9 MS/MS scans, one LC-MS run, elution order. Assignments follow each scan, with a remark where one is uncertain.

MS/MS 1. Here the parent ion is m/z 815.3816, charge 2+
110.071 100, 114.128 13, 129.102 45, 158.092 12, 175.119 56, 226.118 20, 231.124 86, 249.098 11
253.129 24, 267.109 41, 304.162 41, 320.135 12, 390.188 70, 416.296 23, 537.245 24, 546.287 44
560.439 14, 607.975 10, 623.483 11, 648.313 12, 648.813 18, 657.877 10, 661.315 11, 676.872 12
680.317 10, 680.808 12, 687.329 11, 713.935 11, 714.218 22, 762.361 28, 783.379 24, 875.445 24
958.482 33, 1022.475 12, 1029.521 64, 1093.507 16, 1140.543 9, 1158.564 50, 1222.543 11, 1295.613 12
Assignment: [Formyl]-NKHEAM[Oxidation]ITDLEER
Certainty: moderate, 75%
Other contenders: NK[Formyl]HEAM[Oxidation]ITDLEER (very low, 15%); other (very low, 10%)
Peak identities (first sequence):
ion	m/z
y1+	175.119
y2+	304.162
y4+	546.287
y5+	661.315
y6+	762.361
y7+	875.445
y8+	1022.475
y9+	1093.507
y11++	680.317
b4+	537.245
y1-NH3+	158.092
y8-CH4SO+	958.482
y9-CH4SO+	1029.521
y10-CH4SO+	1158.564
y11-CH4SO+	1295.613
y11-CH4SO++	648.313
b2-H2O+	253.129
b3-H2O+	390.188
prec-CH4SO++	783.379
internal HE-H2O	249.098
internal HE	267.109
immonium H	110.071
y11-CH4SO++ isotope	648.813

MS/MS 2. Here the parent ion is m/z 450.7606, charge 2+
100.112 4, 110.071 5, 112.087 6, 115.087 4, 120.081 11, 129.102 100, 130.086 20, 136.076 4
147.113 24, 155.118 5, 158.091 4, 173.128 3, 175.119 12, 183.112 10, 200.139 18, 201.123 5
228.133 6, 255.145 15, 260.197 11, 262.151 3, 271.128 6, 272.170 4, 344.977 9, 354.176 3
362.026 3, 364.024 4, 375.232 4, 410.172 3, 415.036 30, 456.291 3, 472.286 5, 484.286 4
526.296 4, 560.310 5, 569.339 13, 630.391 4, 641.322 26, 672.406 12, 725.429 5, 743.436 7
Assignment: [Formyl]-EIVRDIK
Certainty: moderate, 80%
Other contenders: other (very low, 20%)
Peak identities:
ion	m/z
y1+	147.113
y2+	260.197
y5+	630.391
b2+	271.128
b4+	526.296
b5+	641.322
y1-H2O+	129.102
y1-NH3+	130.086
internal IVRD	484.286
immonium R-NH3	112.087

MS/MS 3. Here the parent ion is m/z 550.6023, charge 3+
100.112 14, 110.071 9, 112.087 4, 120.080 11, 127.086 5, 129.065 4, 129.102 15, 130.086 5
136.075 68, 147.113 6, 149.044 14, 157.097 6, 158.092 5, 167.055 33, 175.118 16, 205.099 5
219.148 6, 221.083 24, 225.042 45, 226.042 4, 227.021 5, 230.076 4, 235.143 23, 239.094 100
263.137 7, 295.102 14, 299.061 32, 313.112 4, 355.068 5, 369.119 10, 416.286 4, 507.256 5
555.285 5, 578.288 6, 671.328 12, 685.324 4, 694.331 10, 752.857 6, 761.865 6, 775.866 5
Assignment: VYTMGPPREELSS[Formyl]R
Certainty: very low, 20%
Other contenders: VYTMGPPREELS[Formyl]SR (very low, 20%); other (low, 60%)
Peak identities (first sequence):
ion	m/z
y1+	175.118
y10++	578.288
y12++	694.331
y13++	775.866
b2+	263.137
y1-NH3+	158.092
y12-H2O++	685.324
a2+	235.143
immonium R-NH3	112.087
immonium Y	136.075

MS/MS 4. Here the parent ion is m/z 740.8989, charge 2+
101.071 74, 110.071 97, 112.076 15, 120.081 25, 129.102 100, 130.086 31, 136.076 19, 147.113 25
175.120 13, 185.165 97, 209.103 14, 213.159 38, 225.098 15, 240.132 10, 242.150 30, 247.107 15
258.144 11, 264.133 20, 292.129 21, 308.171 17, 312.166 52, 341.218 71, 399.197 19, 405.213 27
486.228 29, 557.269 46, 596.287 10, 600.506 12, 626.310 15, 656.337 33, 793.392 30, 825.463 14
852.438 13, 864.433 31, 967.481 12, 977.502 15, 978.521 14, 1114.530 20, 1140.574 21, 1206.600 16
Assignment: VIQYLAHVASS[Formyl]HK
Certainty: moderate, 70%
Other contenders: VIQYLAHVAS[Formyl]SHK (very low, 5%); other (very low, 25%)
Peak identities (first sequence):
ion	m/z
y1+	147.113
y3+	399.197
y4+	486.228
y5+	557.269
y6+	656.337
y7+	793.392
y8+	864.433
y9+	977.502
y10+	1140.574
b2+	213.159
b3+	341.218
b7+	825.463
y1-H2O+	129.102
y1-NH3+	130.086
y11-NH3++	626.310
b9-NH3+	978.521
a2+	185.165
internal AH	209.103
internal VAS-H2O	240.132
internal IQ	242.150
internal VAS	258.144
internal QY-CO	264.133
internal QY	292.129
internal AHV	308.171
internal IQY	405.213
immonium Q	101.071
immonium H	110.071
immonium Y	136.076

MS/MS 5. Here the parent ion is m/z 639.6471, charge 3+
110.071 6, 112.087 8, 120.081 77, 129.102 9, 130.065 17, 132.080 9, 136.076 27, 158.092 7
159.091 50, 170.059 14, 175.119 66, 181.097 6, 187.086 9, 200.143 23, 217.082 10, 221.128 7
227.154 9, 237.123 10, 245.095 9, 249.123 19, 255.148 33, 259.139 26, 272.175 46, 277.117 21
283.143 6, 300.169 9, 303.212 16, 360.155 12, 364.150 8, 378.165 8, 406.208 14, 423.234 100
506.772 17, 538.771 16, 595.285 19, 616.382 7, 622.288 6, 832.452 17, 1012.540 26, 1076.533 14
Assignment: WLFETYPM[Oxidation]SELAEKR with an M+1 precursor
Certainty: high, 90%
Calculated monoisotopic mass: 1914.9186 Da
Peak identities:
ion	m/z
y1+	175.119
y2+	303.212
y5+	616.382
y7+	832.452
y9+	1076.533
y9++	538.771
b2+	300.169
y1-NH3+	158.092
y9-CH4SO+	1012.540
y9-CH4SO++	506.772
a2+	272.175
internal SE	217.082
internal PM[Oxidation]	245.095
internal FE-CO	249.123
internal FE	277.117
internal FET-H2O	360.155
internal FET	378.165
immonium R-NH3	112.087
immonium F	120.081
immonium Y	136.076
immonium W	159.091

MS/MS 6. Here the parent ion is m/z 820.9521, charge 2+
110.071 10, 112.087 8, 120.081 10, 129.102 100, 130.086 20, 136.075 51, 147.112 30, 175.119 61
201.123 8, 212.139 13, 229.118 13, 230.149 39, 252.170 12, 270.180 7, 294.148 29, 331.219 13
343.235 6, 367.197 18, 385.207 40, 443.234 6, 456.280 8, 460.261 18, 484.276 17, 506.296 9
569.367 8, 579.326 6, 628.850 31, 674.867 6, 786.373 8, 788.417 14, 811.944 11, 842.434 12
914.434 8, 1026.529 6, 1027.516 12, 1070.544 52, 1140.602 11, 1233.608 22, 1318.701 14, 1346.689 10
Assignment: [Formyl]-LKDVLLQVEDERR
Certainty: moderate, 75%
Other contenders: LK[Formyl]DVLLQVEDERR (very low, 15%)
Peak identities (first sequence):
ion	m/z
y1+	175.119
y2+	331.219
y3+	460.261
y10++	628.850
b2+	270.180
b3+	385.207
b4+	484.276
y3-NH3+	443.234
y6-NH3+	786.373
y7-NH3+	914.434
y8-H2O+	1026.529
y8-NH3+	1027.516
y9-NH3+	1140.602
b2-H2O+	252.170
b3-H2O+	367.197
a4+	456.280
prec-H2O++	811.944
immonium R-NH3	112.087

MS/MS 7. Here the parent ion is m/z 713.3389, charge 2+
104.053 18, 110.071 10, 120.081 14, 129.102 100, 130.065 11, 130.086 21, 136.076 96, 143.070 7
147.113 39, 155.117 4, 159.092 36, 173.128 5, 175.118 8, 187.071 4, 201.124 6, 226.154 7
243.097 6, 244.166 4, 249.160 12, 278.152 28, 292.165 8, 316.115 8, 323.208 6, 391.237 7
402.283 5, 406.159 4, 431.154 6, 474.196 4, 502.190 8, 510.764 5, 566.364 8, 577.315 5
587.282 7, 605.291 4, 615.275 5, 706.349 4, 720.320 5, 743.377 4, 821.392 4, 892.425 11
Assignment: [Formyl]-VDYKADEWLMK
Certainty: high, 90%
Calculated monoisotopic mass: 1424.6646 Da
Peak identities:
ion	m/z
y1+	147.113
y2+	278.152
y3+	391.237
y4+	577.315
y5+	706.349
y6+	821.392
y7+	892.425
y8++	510.764
b2+	243.097
b3+	406.159
b5+	605.291
b6+	720.320
y1-H2O+	129.102
y1-NH3+	130.086
b5-H2O+	587.282
internal AD	187.071
internal YK	292.165
internal ADE	316.115
internal DEW	431.154
internal ADEW	502.190
immonium M	104.053
immonium Y	136.076
immonium W	159.092

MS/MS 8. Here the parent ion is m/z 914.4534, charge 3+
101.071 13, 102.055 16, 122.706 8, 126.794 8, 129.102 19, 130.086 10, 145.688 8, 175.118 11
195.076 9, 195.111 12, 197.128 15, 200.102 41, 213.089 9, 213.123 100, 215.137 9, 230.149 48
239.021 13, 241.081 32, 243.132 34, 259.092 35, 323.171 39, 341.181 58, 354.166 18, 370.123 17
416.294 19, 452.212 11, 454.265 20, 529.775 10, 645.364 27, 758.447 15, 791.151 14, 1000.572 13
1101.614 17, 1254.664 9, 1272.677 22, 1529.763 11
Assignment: [Formyl]-IAQLEEELEEEQGNTELINDRLK
Certainty: low, 40%
Other contenders: other (low, 60%)
Peak identities:
ion	m/z
y3+	416.294
y5+	645.364
y6+	758.447
y8+	1000.572
y9+	1101.614
y11+	1272.677
y13+	1529.763
b2+	213.123
b3+	341.181
b4+	454.265
y1-H2O+	129.102
y1-NH3+	130.086
y11-H2O+	1254.664
b2-H2O+	195.111
b3-H2O+	323.171
internal AQ	200.102
internal LE-CO	215.137
internal EE-H2O	241.081
internal LE	243.132
internal EE	259.092
immonium Q	101.071
immonium E	102.055

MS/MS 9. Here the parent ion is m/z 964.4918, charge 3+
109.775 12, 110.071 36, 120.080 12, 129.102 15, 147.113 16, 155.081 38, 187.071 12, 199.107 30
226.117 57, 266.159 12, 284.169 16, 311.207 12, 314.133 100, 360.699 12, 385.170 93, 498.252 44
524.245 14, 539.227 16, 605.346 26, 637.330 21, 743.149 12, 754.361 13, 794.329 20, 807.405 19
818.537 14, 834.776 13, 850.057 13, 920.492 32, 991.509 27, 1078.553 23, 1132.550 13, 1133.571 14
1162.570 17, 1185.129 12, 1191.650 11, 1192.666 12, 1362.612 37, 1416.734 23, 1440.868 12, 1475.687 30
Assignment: [Formyl]-VADALANAAGHLDDLPGALSALSDLHAHK
Certainty: high, 85%
Other contenders: other (very low, 15%)
Calculated monoisotopic mass: 2890.4573 Da
Peak identities:
ion	m/z
y1+	147.113
y2+	284.169
y5+	605.346
y6++	360.699
y7+	807.405
y8+	920.492
y9+	991.509
y10+	1078.553
y11+	1191.650
y14+	1416.734
b2+	199.107
b3+	314.133
b4+	385.170
b5+	498.252
b8+	754.361
b12+	1132.550
b14+	1362.612
b15+	1475.687
y1-H2O+	129.102
y2-H2O+	266.159
internal PG	155.081
internal AD	187.071
internal PGA	226.117
immonium H	110.071

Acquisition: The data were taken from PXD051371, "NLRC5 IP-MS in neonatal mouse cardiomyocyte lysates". Sample source (organism): Mus musculus. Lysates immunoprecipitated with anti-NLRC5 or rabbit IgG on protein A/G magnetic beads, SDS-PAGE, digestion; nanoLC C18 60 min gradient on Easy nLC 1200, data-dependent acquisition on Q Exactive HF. Proteins were cut into peptides with trypsin. Instrument used: Q Exactive HF. Fragmentation used: HCD.